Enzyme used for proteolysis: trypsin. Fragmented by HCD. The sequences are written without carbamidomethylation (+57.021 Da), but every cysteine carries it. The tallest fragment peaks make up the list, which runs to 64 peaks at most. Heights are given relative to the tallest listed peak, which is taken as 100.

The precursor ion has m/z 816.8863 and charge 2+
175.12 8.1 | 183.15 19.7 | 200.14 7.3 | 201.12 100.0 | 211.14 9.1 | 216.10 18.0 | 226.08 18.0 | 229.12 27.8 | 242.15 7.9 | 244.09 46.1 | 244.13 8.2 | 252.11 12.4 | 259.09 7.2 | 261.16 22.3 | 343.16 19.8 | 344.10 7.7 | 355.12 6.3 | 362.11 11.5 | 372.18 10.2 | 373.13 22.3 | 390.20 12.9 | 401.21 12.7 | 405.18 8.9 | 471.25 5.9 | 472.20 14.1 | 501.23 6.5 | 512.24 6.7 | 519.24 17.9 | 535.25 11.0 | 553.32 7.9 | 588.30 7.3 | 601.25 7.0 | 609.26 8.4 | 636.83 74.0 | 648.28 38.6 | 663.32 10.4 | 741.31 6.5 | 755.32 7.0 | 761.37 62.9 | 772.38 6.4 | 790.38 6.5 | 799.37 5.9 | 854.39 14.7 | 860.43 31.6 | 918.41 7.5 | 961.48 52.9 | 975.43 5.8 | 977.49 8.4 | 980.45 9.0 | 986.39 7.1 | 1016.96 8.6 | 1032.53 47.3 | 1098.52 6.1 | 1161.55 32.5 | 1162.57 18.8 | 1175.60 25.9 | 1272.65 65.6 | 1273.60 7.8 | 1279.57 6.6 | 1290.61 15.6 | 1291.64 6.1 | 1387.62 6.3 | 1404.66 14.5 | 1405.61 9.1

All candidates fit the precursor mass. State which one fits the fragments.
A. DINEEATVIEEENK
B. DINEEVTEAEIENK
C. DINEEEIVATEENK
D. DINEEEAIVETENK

DINEEATVIEEENK, option A. The b and y ions that match come to 15 for A, 10 for B, 11 for C and 10 for D.

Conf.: almost certain, 99%
Peak identities:
* 261.16 = y2
* 390.20 = y3
* 519.24 = y4
* 648.28 = y5
* 761.37 = y6
* 860.43 = y7
* 961.48 = y8
* 1032.53 = y9
* 1161.55 = y10
* 1290.61 = y11
* 1404.66 = y12
* 229.12 = b2
* 343.16 = b3
* 472.20 = b4
* 601.25 = b5
* 244.13 = y2-NH3
* 372.18 = y3-H2O
* 501.23 = y4-H2O
* 1273.60 = y11-NH3
* 1387.62 = y12-NH3
* 755.32 = b7-H2O
* 854.39 = b8-H2O
* 201.12 = a2
* 216.10 = internal NE-CO
* 226.08 = internal NE-H2O
* 244.09 = internal NE
* 259.09 = internal EE
* 355.12 = internal NEE-H2O
* 373.13 = internal NEE
* 401.21 = internal EATV